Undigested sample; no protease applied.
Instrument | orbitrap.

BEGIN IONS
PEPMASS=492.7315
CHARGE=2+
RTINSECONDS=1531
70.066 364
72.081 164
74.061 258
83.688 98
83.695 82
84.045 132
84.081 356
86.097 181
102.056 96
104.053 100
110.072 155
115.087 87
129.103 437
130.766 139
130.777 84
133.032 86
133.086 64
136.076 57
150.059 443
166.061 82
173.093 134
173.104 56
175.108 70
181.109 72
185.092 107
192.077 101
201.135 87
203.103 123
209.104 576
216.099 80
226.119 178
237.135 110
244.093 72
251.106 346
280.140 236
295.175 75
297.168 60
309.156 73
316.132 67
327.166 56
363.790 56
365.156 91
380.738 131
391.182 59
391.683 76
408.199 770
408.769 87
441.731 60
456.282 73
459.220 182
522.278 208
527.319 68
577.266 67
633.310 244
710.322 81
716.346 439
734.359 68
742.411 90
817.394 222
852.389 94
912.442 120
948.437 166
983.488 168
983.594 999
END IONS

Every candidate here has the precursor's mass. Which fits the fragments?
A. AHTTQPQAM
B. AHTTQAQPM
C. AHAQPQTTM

C

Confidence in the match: 0.99
Ions assigned:
408.20 → b4
209.10 → b2
150.06 → y1
716.35 → b7-H2O
70.07 → Imm-P
251.11 → y2
74.06 → Imm-T
633.31 → b6
280.14 → b3
817.39 → b8-H2O
110.07 → Imm-H
84.05 → Imm-Q-NH3
104.05 → Imm-M
309.16 → internal PQT-H2O
181.11 → a2
734.36 → b7
577.27 → y5
327.17 → internal PQT